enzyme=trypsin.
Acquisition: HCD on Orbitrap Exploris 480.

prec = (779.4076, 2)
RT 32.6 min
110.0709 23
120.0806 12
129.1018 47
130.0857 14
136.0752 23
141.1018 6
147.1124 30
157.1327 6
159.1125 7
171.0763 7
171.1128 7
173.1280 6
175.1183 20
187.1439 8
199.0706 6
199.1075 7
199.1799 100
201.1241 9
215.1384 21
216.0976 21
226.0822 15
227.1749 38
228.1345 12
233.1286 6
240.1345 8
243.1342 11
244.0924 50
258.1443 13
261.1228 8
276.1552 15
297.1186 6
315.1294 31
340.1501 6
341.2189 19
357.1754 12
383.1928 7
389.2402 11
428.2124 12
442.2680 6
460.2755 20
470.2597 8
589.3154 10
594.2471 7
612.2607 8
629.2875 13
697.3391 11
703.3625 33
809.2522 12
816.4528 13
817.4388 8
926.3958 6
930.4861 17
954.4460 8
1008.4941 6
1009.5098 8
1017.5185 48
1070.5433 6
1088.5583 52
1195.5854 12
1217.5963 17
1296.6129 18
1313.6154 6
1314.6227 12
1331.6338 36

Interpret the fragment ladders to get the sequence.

The uncharged mass of the precursor at m/z 779.4076 (2+) is 1556.801 Da.

The y series goes from the C-terminus, and its starting value is water plus a proton (19.018):
y1 147.1124: +128.0946 = K
y2 276.1552: +129.0428 = E
y3 389.2402: +113.0850 = L/I
y4 460.2755: +71.0353 = A
y5 589.3154: +129.0399 = E
y6 703.3625: +114.0471 = N
y7 816.4528: +113.0903 = L/I
y8 930.4861: +114.0333 = N
y9 1017.5185: +87.0324 = S
y10 1088.5583: +71.0398 = A
y11 1217.5963: +129.0380 = E
y12 1331.6338: +114.0375 = N
Step from the final y ion to the whole peptide (MH+): 226.17 = perhaps L/I + L/I

We read the b series from the N-terminus, starting from a proton (1.007):
b2 227.1749: +226.1676 = perhaps L/I + L/I
b3 341.2189: +114.0440 = N
b4 470.2597: +129.0408 = E

So far the sequence reads {226.1676}NEASNLNEALEK, with masses in place of the unread parts. L is written for L/I.

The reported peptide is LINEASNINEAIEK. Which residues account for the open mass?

Gap 226.1676 -> LI (226.168)
Calculated mass 1556.805 Da; observed 1556.801 Da.

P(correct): 99%
Peak assignments: {"y1-H2O+": 129.1018, "y1-NH3+": 130.0857, "y1+": 147.1124, "a2+": 199.1799, "internal-IE-CO": 215.1384, "internal-NE-CO": 216.0976, "internal-NE-H2O": 226.0822, "b2+": 227.1749, "internal-IN": 228.1345, "internal-IE": 243.1342, "internal-NE": 244.0924, "y2-H2O+": 258.1443, "y2+": 276.1552, "internal-NEA-H2O": 297.1186, "internal-NEA": 315.1294, "b3+": 341.2189, "internal-INE": 357.1754, "y3+": 389.2402, "internal-INEA": 428.2124, "y4-H2O+": 442.2680, "y4+": 460.2755, "b4+": 470.2597, "y5+": 589.3154, "y6+": 703.3625, "y7+": 816.4528, "y8+": 930.4861, "y9+": 1017.5185, "y10-H2O+": 1070.5433, "y10+": 1088.5583, "y11+": 1217.5963, "y12-H2O+": 1313.6154, "y12-NH3+": 1314.6227, "y12+": 1331.6338}